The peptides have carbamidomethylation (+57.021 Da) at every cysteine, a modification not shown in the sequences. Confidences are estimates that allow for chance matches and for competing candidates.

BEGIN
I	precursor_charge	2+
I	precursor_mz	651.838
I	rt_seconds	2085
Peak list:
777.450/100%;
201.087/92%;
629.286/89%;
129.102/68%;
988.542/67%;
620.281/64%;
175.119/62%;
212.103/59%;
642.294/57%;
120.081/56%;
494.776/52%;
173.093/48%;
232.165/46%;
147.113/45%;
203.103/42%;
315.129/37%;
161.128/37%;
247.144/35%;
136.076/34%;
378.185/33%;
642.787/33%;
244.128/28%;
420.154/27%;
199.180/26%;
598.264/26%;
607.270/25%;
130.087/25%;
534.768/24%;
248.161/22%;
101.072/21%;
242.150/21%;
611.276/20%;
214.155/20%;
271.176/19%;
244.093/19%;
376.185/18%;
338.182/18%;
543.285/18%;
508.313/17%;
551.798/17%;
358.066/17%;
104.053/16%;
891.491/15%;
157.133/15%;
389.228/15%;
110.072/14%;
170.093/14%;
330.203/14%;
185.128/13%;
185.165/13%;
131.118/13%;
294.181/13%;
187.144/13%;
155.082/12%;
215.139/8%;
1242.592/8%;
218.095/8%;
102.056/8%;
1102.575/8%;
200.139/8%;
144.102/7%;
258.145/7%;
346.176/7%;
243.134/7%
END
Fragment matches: 102.056: E immonium, 120.081: F immonium, 129.102: y_1-H2O, 130.087: y_1-NH3, 147.113: y_1, 173.093: a_2, 201.087: b_2, 248.161: y_2, 315.129: b_3, 389.228: y_7(2+), 494.776: y_9(2+), 508.313: y_4, 543.285: y_10-NH3(2+), 551.798: y_10(2+), 777.450: y_7, 891.491: y_8, 988.542: y_9
Sequences that fit:
1. AENPNPTAFITK (near certain, 99%)
PTMs: none | Calculated mass: 1301.6616 Da | Explained intensity: 38% | Protein match: Carboxylic ester hydrolase (PSYICH_LOCUS9903, A0A9P0CVE0) | Location: 282-293 | Measured neutral mass: 1301.661 Da

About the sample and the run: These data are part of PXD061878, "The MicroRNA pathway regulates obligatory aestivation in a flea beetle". The biological source of the sample is Psylliodes chrysocephalus. Digestion protease: trypsin. These are HCD spectra acquired on Q Exactive.